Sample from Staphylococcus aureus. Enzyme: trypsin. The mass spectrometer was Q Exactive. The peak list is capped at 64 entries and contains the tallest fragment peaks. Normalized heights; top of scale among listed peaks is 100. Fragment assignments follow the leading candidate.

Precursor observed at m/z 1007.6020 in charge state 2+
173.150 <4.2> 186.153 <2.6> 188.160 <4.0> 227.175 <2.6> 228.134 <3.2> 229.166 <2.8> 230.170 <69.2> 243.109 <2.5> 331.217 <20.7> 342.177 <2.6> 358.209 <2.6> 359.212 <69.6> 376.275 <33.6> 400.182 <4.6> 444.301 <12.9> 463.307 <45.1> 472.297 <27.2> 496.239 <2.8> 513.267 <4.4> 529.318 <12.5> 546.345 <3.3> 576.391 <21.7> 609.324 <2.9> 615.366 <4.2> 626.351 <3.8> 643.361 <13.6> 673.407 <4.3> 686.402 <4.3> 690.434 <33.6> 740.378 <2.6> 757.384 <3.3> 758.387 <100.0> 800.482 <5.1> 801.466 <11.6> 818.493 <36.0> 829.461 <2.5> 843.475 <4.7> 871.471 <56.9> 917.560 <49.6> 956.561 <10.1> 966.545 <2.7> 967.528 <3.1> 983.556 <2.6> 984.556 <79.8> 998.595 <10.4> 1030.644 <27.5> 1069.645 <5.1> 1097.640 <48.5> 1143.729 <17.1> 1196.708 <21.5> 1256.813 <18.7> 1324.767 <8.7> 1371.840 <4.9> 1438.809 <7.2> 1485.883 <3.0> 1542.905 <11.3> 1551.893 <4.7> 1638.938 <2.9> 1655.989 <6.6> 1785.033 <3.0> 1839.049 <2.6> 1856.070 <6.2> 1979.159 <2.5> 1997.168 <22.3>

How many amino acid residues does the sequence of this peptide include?
A total of 14 residues.

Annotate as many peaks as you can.
227.175: int(LL); 228.134: int(VQ); 230.170: whole tag; 243.109: int(QN); 331.217: a(1); 342.177: int(VQN); 359.212: b(1); 376.275: y(1); 400.182: int(IGND); 444.301: a(2); 463.307: y(2); 472.297: b(2); 529.318: b(3); 576.391: y(3); 615.366: a(4); 643.361: b(4); 673.407: y(4)-NH3; 690.434: y(4); 740.378: b(5)-H2O; 758.387: b(5); 800.482: y(5)-H2O; 801.466: y(5)-NH3; 818.493: y(5); 843.475: a(6); 871.471: b(6); 917.560: y(6); 956.561: a(7); 966.545: b(7)-H2O; 967.528: b(7)-NH3; 984.556: b(7); 998.595: p-H2O^2+; 1030.644: y(7); 1069.645: a(8); 1097.640: b(8); 1143.729: y(8); 1196.708: b(9); 1256.813: y(9); 1324.767: b(10); 1371.840: y(10); 1438.809: b(11); 1485.883: y(11); 1542.905: y(12); 1551.893: b(12); 1638.938: b(13); 1655.989: y(13)

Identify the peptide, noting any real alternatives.
[+229.1629]-EIGNDLLIVQNLSK[+229.1629] [almost certain, 99%]

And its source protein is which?
ABC transporter ATP-binding protein (yheS_1, A0A2S6DH91), residues 314 to 327; it is shared, with other genes numbering 8.

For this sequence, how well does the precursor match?
The mass error is +0.9 ppm, as the calculated m/z is 1007.6011.